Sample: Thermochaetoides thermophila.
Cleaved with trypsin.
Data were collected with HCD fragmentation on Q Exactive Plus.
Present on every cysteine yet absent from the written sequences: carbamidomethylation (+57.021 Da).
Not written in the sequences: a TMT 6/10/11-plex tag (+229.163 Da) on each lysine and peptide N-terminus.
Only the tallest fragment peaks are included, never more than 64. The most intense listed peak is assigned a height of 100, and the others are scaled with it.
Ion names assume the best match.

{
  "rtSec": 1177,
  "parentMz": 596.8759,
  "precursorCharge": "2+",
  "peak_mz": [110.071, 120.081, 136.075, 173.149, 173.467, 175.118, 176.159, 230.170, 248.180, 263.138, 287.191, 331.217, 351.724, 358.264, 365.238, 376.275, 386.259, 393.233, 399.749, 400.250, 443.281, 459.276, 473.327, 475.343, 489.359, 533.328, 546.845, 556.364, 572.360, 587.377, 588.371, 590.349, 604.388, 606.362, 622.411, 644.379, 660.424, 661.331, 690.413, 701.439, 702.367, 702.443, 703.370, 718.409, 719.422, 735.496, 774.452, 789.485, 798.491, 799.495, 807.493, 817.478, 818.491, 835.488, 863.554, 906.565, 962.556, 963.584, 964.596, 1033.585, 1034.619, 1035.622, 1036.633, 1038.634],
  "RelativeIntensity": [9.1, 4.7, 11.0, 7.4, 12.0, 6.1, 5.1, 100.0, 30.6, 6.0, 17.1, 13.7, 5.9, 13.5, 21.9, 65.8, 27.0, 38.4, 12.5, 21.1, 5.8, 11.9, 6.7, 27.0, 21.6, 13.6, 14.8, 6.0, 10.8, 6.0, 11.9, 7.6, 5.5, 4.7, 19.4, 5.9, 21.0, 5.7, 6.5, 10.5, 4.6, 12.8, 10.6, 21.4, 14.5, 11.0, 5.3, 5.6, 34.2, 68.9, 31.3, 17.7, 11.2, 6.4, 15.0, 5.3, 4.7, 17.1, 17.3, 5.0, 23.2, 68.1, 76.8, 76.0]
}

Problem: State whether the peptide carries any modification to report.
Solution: No, there is none to report.

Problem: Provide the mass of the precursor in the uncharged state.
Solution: Computed: 1191.737 Da. Method: (m/z − 1.00728) × 2.

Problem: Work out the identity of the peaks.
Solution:
- 376.275: y1
- 475.343: y2
- 660.424: y4
- 807.493: y5
- 906.565: y6
- 287.191: b1
- 386.259: b2
- 533.328: b3
- 590.349: b4
- 718.409: b5
- 817.478: b6
- 358.264: a2
- 690.413: a5
- 789.485: a6
- 120.081: imm(F)
- 230.170: tag ion

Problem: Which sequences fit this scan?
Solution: {"GVFGQVK": "99%"}

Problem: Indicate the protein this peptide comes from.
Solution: Sec39 domain-containing protein (CTHT_0065010, G0SG47, Chaetomium thermophilum), residues 399 to 405.

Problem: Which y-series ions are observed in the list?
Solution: y1, y2, y4, y5 and y6.

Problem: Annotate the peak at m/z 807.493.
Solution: Identity of m/z 807.493: y5 - the last 5 residues (FGQVK), charge 1+.

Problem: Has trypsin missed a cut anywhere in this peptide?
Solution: The peptide contains none.